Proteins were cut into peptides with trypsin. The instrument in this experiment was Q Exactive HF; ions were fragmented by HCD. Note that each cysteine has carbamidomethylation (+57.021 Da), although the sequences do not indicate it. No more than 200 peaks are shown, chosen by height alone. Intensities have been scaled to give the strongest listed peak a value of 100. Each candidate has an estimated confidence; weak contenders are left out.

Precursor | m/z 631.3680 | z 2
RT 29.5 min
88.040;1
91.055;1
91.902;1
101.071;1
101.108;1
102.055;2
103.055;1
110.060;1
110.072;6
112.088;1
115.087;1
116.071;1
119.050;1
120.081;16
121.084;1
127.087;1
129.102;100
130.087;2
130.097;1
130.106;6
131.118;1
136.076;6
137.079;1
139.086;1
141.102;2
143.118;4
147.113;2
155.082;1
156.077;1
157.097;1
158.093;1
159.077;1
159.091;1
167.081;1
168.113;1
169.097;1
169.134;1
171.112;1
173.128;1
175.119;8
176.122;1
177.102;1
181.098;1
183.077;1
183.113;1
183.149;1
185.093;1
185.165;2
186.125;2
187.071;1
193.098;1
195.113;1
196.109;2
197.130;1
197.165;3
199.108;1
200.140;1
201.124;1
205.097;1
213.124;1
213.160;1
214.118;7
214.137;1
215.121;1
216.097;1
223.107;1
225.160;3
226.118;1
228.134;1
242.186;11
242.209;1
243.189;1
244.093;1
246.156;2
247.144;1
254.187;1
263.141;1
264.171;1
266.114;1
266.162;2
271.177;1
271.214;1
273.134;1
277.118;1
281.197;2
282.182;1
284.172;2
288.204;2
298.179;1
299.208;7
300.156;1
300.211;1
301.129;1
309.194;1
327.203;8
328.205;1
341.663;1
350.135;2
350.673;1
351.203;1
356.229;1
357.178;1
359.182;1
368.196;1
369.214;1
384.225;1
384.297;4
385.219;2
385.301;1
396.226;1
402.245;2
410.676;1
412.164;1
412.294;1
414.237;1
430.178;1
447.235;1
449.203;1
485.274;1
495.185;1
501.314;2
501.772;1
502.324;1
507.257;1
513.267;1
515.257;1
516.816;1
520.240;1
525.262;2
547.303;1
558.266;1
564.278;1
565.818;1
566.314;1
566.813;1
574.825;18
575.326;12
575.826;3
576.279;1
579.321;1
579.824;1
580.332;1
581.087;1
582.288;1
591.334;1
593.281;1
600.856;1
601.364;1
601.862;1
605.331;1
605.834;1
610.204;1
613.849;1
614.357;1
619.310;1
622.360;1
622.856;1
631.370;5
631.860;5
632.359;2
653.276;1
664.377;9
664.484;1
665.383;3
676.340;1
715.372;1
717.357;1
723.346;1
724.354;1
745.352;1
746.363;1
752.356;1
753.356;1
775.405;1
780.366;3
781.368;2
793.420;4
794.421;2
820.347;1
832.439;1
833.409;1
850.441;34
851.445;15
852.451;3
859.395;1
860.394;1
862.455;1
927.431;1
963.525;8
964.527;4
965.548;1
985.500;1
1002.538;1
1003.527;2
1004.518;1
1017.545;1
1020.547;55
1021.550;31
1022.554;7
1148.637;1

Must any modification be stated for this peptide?
No, none to report.

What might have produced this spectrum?
LKGIGEYVNIR - 0.99

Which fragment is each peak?
1020.547 (y9), 850.441 (y7), 1021.550 (y9 M+1), 574.825 (y10^2), 851.445 (y7 M+1), 575.326 (y10^2 M+1), 242.186 (b2), 664.377 (y5), 963.525 (y8), 327.203 (int VNI), 175.119 (y1), 299.208 (b3), 214.118 (int VN), 1022.554 (y9 M+2), 136.076 (imm Y), 631.370 (parent^2), 964.527 (y8 M+1), 384.297 (a4), 143.118 (int GI-CO), 793.420 (y6), 225.160 (b2-NH3), 665.383 (y5 M+1), 575.826 (y10^2 M+2), 852.451 (y7 M+2), 501.314 (y4), 402.245 (y3), 385.219 (y3-NH3), 281.197 (b3-H2O), 288.204 (y2), 1003.527 (y9-NH3), 102.055 (imm E), 794.421 (y6 M+1), 186.125 (int KG), 350.135 (int GEY), 566.314 (y10-NH3^2), 271.214 (a3), 101.108 (imm K), 243.189 (b2 M+1), 200.140 (int NI-CO), 282.182 (b3-NH3), 566.813 (y10-NH3^2 M+1), 158.093 (y1-NH3), 1002.538 (y9-H2O), 385.301 (a4 M+1), 328.205 (int VNI M+1), 228.134 (int NI), 187.071 (int GE), 412.294 (b4), 300.211 (b3 M+1), 159.077 (int GE-CO), 833.409 (y7-NH3), 300.156 (int IGE), 565.818 (y10-H2O^2), 171.112 (int GI), 137.079 (imm Y M+1), 357.178 (int GIGE), 832.439 (y7-H2O), 622.360 (parent-H2O^2), 622.856 (parent-H2O^2 M+1), 501.772 (y9-H2O^2), 1148.637 (y10), 271.177 (y2-NH3), 112.088 (imm R-NH3), 356.229 (int KGIG), 263.141 (int YV), 775.405 (y6-H2O), 449.203 (int GEYV), 215.121 (int VN M+1), 176.122 (y1 M+1)

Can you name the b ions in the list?
b2, b3 and b4.

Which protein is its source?
Pre-mRNA-splicing factor ATP-dependent RNA helicase PRP16 (DHX38, Q92620), residues 1084 to 1094.

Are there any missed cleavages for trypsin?
Total missed: 1 (after K2).